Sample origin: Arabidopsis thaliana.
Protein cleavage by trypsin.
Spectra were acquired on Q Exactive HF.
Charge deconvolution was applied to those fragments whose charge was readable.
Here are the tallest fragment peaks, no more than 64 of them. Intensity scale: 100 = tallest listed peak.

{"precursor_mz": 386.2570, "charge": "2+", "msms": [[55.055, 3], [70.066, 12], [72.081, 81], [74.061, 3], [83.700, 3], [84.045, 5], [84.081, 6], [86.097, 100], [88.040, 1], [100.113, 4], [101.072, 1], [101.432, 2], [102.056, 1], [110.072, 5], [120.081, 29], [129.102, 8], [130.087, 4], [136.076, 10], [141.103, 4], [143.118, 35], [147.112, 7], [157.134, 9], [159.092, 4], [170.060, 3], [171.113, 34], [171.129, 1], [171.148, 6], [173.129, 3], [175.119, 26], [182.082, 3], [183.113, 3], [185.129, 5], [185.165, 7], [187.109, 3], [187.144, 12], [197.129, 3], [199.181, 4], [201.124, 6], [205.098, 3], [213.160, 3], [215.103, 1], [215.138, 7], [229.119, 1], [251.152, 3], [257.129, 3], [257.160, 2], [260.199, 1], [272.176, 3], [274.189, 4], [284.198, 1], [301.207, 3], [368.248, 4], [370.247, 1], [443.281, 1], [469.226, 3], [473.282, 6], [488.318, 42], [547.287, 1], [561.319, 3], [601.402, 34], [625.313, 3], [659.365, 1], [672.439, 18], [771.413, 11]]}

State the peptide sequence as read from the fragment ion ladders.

A neutral mass of 770.499 Da follows from the precursor at m/z 386.2570 with charge 2+.

y ions, from the C-terminus, starting at water plus a proton (19.018):
y1 175.119: +156.101 = R
y2 274.189: +99.070 = V
y4 488.318: +214.129 = possibly L/I + T
y5 601.402: +113.084 = L/I
y6 672.439: +71.037 = A
The whole peptide (MH+) lies 99.07 above the last y ion, matching V

The b ions, taken from the N-terminus, build up from a proton (1.007):
b2 171.113: +170.106 = possibly A + V, or G + L/I
b3 284.198: +113.085 = L/I

From these steps alone: VAL{214.129}VR. L = Leu or Ile.

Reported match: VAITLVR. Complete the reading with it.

The gap of 214.129 is TL, calculated 214.132.
Peptide mass: 770.501 Da (calculated).

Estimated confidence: 95%
Peak identities: 86.097: immonium L/I, 72.081: immonium V, 488.318: y4, 143.118: a2, 171.113: b2, 601.402: y5, 175.119: y1, 672.439: y6, 187.144: IT-CO internal, 157.134: AI-CO internal, 185.165: LV-CO internal, 215.138: IT internal, 185.129: AI internal, 274.189: y2, 197.129: IT-H2O internal, 213.160: LV internal, 301.207: y5++, 74.061: immonium T, 257.160: y2-NH3, 284.198: b3, 370.247: y3-NH3